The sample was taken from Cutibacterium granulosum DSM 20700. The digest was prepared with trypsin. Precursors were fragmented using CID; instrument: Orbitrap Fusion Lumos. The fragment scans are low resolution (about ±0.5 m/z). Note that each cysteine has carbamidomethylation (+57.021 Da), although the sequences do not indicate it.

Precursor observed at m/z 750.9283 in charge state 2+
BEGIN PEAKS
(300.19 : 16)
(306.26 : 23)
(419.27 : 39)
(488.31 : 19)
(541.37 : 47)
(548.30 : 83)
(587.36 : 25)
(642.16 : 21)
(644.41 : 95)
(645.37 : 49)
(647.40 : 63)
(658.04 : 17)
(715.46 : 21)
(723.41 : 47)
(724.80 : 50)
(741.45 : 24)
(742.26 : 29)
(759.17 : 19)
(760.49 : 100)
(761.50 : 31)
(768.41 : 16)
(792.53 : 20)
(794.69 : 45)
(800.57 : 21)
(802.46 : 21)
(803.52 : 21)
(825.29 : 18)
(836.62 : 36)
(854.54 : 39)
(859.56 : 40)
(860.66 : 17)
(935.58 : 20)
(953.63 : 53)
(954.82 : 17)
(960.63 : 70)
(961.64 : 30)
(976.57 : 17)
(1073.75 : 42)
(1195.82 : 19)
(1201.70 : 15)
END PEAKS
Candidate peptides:
#1 GELQLTVLVELMR [0.99]
Formula: C66H117N17O20S
Theoretical neutral mass: 1499.8382 Da
Error: +2.6 ppm
Intensity explained: 63%
Identified fragments: [(760.49, "y6"), (548.30, "y4"), (960.63, "y8"), (647.40, "y5"), (953.63, "b9"), (541.37, "b5"), (723.41, "b7-H2O"), (1073.75, "y9"), (859.56, "y7"), (419.27, "y3"), (854.54, "b8"), (761.50, "y6 M+1"), (961.64, "y8 M+1"), (742.26, "parent-H2O++"), (741.45, "b7"), (306.26, "y2"), (935.58, "b9-H2O"), (1195.82, "b11"), (954.82, "b9 M+1"), (658.04, "y11++"), (860.66, "y7 M+1"), (300.19, "b3"), (1201.70, "y10")]